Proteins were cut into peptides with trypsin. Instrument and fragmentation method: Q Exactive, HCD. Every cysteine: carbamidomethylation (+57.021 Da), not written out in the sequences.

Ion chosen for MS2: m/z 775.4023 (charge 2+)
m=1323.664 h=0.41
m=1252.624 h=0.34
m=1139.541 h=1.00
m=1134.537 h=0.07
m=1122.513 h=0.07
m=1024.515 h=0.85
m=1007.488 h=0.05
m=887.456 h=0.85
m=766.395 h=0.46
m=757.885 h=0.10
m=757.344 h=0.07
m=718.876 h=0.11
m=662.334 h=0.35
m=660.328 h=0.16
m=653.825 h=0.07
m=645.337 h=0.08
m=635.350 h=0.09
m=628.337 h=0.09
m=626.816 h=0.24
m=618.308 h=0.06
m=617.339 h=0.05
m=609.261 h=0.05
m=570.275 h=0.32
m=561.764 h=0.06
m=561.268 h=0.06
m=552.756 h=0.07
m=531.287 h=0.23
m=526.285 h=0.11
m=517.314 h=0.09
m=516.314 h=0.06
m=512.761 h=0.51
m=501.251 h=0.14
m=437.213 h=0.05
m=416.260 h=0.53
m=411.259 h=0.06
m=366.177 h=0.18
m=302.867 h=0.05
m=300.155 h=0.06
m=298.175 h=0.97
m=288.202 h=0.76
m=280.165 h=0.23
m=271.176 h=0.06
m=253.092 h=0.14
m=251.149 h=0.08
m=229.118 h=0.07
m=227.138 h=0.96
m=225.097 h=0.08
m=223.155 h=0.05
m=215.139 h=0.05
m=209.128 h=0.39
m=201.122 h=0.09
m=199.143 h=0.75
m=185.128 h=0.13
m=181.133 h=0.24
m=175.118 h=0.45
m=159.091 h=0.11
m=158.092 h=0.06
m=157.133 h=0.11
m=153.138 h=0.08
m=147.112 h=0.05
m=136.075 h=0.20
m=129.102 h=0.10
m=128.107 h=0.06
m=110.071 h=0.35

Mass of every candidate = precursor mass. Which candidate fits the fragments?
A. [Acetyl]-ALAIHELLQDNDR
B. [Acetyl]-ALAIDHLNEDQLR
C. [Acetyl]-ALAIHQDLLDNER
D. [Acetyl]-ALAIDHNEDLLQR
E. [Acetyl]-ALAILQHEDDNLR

B = [Acetyl]-ALAIDHLNEDQLR.

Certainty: 0.90
Matched peaks: 1139.541 is y9, 298.175 is b3, 227.138 is b2, 1024.515 is y8, 887.456 is y7, 288.202 is y2, 199.143 is a2, 416.260 is y3, 512.761 is y8++, 766.395 is parent-H2O++, 175.118 is y1, 1323.664 is y11, 209.128 is b2-H2O, 110.071 is immonium H, 662.334 is y11++, 1252.624 is y10, 570.275 is y9++, 626.816 is y10++, 280.165 is b3-H2O, 531.287 is y4, 366.177 is int IDH, 660.328 is y5, 501.251 is b9-H2O++, 253.092 is int DH, 185.128 is int LA, 718.876 is y12++, 157.133 is int LA-CO, 526.285 is b5, 201.122 is int ID-CO, 225.097 is int DH-CO, 251.149 is int HL, 645.337 is b6-H2O, 653.825 is y11-NH3++, 1122.513 is y9-NH3, 229.118 is int ID, 1134.537 is b10, 757.344 is y6-NH3, 300.155 is int AID, 561.764 is y9-NH3++, 561.268 is y9-H2O++, 271.176 is y2-NH3, 158.092 is y1-NH3, 618.308 is y10-NH3++, 411.259 is b4, 1007.488 is y8-NH3, 437.213 is int AIDH, 223.155 is int HL-CO